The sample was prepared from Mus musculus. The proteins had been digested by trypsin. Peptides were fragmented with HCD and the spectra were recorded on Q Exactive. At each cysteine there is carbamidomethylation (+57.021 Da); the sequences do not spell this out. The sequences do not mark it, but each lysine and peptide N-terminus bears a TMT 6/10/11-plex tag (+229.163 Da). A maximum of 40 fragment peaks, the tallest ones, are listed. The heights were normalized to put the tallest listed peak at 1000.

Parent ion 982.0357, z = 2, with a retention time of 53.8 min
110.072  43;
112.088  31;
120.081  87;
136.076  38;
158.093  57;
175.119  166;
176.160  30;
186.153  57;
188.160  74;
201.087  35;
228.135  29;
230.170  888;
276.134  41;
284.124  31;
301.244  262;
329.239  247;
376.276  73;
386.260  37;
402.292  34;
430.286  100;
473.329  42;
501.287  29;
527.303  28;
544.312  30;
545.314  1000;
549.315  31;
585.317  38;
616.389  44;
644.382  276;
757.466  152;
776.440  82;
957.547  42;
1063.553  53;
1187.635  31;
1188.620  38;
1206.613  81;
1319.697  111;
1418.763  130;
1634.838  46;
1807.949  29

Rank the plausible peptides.
VTDVIE(+14.02)GTEVQFQVR (confidence 90%)

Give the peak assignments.
112.088: imm(R-NH3), 120.081: imm(F), 158.093: y1-NH3, 175.119: y1, 201.087: int. E(+14.02)G, 228.135: int. VQ, 230.170: whole tag, 276.134: int. QF, 301.244: a1, 329.239: b1, 402.292: a2, 430.286: b2, 527.303: b3-H2O, 545.314: b3, 549.315: y4, 616.389: a4, 644.382: b4, 757.466: b5, 776.440: y6, 957.547: b7, 1063.553: y9, 1187.635: b9, 1206.613: y10, 1319.697: y11, 1418.763: y12, 1634.838: y14